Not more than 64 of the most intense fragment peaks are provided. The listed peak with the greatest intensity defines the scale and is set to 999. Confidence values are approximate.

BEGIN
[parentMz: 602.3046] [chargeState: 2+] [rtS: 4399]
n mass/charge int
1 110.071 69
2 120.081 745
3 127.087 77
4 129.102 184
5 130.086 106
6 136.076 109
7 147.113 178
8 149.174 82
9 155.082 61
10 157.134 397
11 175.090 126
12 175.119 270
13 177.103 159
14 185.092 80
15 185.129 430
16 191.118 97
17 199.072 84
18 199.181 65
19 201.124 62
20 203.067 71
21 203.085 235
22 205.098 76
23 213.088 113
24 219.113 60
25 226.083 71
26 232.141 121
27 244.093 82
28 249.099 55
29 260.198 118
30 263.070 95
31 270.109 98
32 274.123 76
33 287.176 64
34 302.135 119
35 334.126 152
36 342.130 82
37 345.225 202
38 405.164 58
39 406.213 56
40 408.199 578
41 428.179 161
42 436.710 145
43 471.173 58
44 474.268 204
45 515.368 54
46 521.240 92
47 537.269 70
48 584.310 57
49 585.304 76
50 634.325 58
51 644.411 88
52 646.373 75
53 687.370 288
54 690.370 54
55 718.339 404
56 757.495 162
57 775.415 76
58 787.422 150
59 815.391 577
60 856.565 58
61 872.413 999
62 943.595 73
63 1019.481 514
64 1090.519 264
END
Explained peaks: 872.413: y8 | 120.081: immonium F | 408.199: y7^2 | 815.391: y7 | 1019.481: y9 | 185.129: b2 | 718.339: y6 | 157.134: a2 | 175.119: y1 | 1090.519: y10 | 474.268: y4 | 345.225: y3 | 177.103: internal FG-28 | 436.710: y8^2 | 232.141: y2 | 213.088: internal PD | 270.109: internal GPD | 191.118: internal AF-28 | 342.130: internal PDE | 185.092: internal PD-28 | 127.087: internal GP-28 | 205.098: internal FG | 585.304: y5-18 | 155.082: internal GP | 219.113: internal AF | 471.173: internal PDEE
Proposed sequence: IAFGPDEEIGR
How sure: high
Modifications: none; Elemental formula: C53H82N14O18; Theoretical neutral mass: 1202.5932 Da; Error: +1.2 ppm; Explained intensity: 64%; Bond coverage: 9 of 10; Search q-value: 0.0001; Organism: Fusobacterium nucleatum; Residues whose order the peaks leave open: D6-E7

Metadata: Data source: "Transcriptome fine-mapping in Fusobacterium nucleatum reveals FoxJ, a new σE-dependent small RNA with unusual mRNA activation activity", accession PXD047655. Sample organism: Fusobacterium nucleatum subsp. nucleatum ATCC 23726. Recorded for this sample: strain: ATCC 23726; material: cells; genome: NZ_CP028109.1. The protease used was trypsin. Peptides were fragmented with HCD and the spectra were recorded on Orbitrap Fusion.